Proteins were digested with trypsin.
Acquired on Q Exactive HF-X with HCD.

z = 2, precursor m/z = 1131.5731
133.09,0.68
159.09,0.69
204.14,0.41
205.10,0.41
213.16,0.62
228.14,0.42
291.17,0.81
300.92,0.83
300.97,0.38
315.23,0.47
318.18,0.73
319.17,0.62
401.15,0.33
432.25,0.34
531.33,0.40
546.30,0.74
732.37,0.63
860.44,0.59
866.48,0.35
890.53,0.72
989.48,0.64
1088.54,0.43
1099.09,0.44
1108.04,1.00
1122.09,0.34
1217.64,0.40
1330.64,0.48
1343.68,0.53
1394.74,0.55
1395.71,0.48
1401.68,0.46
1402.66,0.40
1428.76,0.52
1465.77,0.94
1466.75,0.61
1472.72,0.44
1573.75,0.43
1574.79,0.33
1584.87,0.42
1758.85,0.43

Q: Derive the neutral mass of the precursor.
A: Evaluating 2 × (m/z − 1.00728) gives 2261.132 Da.

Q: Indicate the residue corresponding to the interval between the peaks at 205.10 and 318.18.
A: The separation is 113.08, consistent with leucine or isoleucine (L/I) at residue mass 113.08.

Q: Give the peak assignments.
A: [(204.14, "y2"), (319.17, "y3"), (432.25, "y4"), (546.30, "y5"), (732.37, "y6"), (860.44, "y8"), (989.48, "y9"), (1088.54, "y10"), (1330.64, "y12"), (1401.68, "y13"), (1472.72, "y14"), (1573.75, "y15"), (1758.85, "y18"), (205.10, "b2"), (318.18, "b3"), (1402.66, "b14"), (228.14, "int QV"), (159.09, "imm. W")]

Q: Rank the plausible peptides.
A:
- GFLWGGATAANQVEGAWNIDGK - very likely, 90%

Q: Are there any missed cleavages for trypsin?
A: No.

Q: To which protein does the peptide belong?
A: Glycoside hydrolase family 1 protein (KIJ07_00780, A0ABS7V1M9, Leuconostoc gelidum), residues 13 to 34; number of other genes with the same peptide: 3.

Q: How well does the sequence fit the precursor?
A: m/z calculated: 1131.5505. Resulting error: +19.9 ppm.